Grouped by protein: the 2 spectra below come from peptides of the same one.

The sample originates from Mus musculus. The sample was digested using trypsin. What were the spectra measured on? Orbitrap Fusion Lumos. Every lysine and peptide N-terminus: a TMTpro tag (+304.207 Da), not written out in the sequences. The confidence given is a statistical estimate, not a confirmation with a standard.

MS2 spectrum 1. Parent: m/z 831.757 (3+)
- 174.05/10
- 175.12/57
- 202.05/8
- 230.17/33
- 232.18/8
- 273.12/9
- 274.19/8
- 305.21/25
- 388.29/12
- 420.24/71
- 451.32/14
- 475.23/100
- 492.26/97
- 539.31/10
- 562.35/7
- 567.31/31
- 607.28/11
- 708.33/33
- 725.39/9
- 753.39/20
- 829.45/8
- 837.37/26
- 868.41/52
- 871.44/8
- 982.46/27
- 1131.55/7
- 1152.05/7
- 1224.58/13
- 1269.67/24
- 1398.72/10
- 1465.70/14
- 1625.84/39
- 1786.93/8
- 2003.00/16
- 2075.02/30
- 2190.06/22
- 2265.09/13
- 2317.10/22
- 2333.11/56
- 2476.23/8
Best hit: DFWDNLEKETDW(+31.99)VR - 90%
What each peak is: 175.12 (y1+), 274.19 (y2+), 305.21 (cleaved tag), 420.24 (b1+), 475.23 (y3-NH3+), 492.26 (y3+), 539.31 (a2+), 562.35 (internal EK), 567.31 (b2+), 607.28 (y4+), 708.33 (y5+), 725.39 (a3+), 753.39 (b3+), 837.37 (y6+), 868.41 (b4+), 982.46 (b5+), 1224.58 (b7+), 1269.67 (y7+), 1398.72 (y8+), 1625.84 (y10+)

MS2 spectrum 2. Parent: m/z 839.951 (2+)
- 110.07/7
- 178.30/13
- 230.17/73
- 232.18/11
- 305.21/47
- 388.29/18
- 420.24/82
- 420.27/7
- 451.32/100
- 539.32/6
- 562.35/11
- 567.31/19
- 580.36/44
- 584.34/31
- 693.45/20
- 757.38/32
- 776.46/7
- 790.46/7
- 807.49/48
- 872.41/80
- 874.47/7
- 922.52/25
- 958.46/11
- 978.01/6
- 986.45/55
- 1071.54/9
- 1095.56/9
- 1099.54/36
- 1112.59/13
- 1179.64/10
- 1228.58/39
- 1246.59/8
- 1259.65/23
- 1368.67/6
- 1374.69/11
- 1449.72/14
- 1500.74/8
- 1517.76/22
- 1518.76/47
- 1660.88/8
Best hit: DFW(+3.99)DNLEK - 90%
What each peak is: 305.21 (cleaved tag), 420.24 (b1+), 451.32 (y1+), 539.32 (a2+), 562.35 (y2-H2O+), 567.31 (b2+), 580.36 (y2+), 693.45 (y3+), 757.38 (b3+), 790.46 (y4-NH3+), 807.49 (y4+), 872.41 (b4+), 922.52 (y5+), 958.46 (a5+), 986.45 (b5+), 1071.54 (a6+), 1095.56 (y6-NH3+), 1099.54 (b6+), 1112.59 (y6+), 1228.58 (b7+), 1259.65 (y7+)

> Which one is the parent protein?
Apolipoprotein A-I (Apoa1, Q00623).

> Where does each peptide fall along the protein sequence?
DFWDNLEK (93-100), DFWDNLEKETDWVR (93-106).

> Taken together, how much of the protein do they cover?
14 of 264 amino acid residues (5%).